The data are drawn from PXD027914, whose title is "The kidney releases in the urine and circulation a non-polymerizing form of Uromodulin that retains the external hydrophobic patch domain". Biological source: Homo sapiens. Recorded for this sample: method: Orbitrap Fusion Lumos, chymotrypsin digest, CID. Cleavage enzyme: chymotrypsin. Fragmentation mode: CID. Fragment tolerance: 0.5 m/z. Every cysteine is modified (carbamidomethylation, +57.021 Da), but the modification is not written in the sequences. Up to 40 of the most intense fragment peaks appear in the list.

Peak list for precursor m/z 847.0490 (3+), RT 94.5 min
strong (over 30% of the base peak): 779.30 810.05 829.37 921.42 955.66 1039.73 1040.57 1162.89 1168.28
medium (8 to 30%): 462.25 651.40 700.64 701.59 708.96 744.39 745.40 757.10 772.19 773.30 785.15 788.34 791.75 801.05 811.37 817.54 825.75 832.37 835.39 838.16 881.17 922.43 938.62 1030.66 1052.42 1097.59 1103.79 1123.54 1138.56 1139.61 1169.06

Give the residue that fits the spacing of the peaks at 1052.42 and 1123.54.
A difference of 71.12 is observed; it matches alanine (A), residue mass 71.04.

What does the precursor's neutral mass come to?
2538.125 Da, where the mass equals 3 times (m/z − 1.00728).

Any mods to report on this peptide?
Modifications to report: none.

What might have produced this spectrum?
SKMDPEGSKLLDDAMAADKSDEW, 0.99

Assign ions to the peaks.
| m/z | ion |
|---|---|
| 462.25 | b4 |
| 651.40 | b12++ |
| 708.96 | b13++ |
| 744.39 | b14++ |
| 779.30 | y6 |
| 801.05 | b15-H2O++ |
| 810.05 | b15++ |
| 832.37 | b8 |
| 881.17 | b17++ |
| 921.42 | y8 |
| 922.43 | y8 13C |
| 938.62 | b18++ |
| 1030.66 | y19-H2O++ |
| 1039.73 | y19++ |
| 1052.42 | y9 |
| 1103.79 | b21++ |
| 1123.54 | y10 |
| 1162.89 | y21++ |
| 1168.28 | b22++ |

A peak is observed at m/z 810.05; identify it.
The peak at m/z 810.05 is b15++: the first 15 residues (SKMDPEGSKLLDDAM), charge 2+.

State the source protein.
Glyoxalase domain-containing protein 4 (GLOD4, Q9HC38), residues 280 to 302.

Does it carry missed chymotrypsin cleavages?
2 (after L10 and L11).

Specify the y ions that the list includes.
y6, y8, y9, y10, y19 and y21.